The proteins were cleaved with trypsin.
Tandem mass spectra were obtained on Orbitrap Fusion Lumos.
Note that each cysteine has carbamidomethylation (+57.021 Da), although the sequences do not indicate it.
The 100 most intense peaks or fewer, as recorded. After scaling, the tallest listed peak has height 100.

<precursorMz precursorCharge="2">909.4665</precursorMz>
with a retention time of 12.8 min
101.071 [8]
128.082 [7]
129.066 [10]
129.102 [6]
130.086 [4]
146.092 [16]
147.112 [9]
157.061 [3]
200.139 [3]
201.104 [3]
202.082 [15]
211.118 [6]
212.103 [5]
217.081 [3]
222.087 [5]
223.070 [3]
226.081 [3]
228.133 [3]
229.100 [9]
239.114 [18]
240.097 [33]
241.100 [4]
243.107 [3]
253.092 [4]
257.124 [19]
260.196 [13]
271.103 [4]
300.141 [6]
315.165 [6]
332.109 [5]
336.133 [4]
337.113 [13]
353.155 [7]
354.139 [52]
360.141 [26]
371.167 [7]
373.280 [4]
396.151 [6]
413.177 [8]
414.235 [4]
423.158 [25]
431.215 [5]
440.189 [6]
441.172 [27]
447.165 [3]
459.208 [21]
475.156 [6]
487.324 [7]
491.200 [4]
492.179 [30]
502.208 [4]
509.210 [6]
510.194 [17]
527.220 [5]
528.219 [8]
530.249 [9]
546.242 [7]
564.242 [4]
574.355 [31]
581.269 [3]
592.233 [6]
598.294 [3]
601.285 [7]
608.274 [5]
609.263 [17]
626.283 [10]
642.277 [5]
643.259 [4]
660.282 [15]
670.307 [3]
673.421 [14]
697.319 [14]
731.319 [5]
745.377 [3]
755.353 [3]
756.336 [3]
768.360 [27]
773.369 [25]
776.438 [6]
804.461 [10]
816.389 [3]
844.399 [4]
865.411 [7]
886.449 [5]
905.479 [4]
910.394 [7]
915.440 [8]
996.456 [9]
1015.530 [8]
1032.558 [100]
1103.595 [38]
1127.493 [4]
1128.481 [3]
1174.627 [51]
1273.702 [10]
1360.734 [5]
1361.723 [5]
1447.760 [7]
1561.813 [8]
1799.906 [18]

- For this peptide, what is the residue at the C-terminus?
  Lysine (K).

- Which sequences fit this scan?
    QQNSSVAAPMMVSNILK, 99%

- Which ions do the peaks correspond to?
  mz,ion
101.071,a(1)
129.102,y(1)-H2O
130.086,y(1)-NH3
147.112,y(1)
200.139,int NI-CO
201.104,int PM-CO
202.082,int NS
228.133,int NI
229.100,int PM
239.114,b(2)-H2O
240.097,b(2)-NH3
241.100,b(2)-NH3 13C
243.107,int QN
257.124,b(2)
260.196,y(2)
315.165,int SNI
353.155,b(3)-H2O
354.139,b(3)-NH3
360.141,int PMM
371.167,b(3)
373.280,y(3)
414.235,int VSNI
440.189,b(4)-H2O
441.172,b(4)-NH3
459.208,int PMMV
487.324,y(4)
527.220,b(5)-H2O
546.242,int PMMVS
574.355,y(5)
626.283,b(6)-H2O
660.282,int PMMVSN
673.421,y(6)
697.319,b(7)-H2O
768.360,b(8)-H2O
804.461,y(7)
865.411,b(9)-H2O
996.456,b(10)-H2O
1015.530,y(9)-NH3
1032.558,y(9)
1103.595,y(10)
1127.493,b(11)-H2O
1128.481,b(11)-NH3
1174.627,y(11)
1273.702,y(12)
1360.734,y(13)
1447.760,y(14)
1561.813,y(15)